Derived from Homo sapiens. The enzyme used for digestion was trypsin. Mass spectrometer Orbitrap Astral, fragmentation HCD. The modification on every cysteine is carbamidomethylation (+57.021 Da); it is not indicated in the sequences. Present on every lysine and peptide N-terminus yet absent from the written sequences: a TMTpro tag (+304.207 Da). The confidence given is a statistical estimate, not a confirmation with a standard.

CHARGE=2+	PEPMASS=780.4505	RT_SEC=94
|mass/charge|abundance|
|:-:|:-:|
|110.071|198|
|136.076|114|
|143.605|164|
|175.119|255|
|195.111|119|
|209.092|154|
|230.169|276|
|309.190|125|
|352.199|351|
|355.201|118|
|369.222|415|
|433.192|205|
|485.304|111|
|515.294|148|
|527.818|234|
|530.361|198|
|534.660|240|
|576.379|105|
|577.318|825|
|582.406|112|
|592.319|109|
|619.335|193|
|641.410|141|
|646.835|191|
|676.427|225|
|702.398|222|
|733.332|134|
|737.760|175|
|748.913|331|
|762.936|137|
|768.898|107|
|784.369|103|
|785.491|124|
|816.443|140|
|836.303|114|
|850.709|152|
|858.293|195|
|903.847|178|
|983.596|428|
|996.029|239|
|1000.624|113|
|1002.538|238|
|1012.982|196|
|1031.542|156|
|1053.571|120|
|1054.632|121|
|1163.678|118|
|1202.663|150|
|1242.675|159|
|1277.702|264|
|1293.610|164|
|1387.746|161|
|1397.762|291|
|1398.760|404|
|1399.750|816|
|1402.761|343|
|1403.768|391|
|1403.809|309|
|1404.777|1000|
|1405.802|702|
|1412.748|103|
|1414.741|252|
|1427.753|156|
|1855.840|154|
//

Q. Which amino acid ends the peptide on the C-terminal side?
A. R = arginine.

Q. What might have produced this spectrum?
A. KMDAHPPR
Probability correct: 90%
Alternative assignments: none

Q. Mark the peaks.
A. imm(H) = 110.071, y1+ = 175.119, y3-NH3+ = 352.199, y3+ = 369.222, b4++ = 527.818, y5+ = 577.318, b3+ = 983.596, b4+ = 1054.632

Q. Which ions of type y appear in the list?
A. y1, y3 and y5.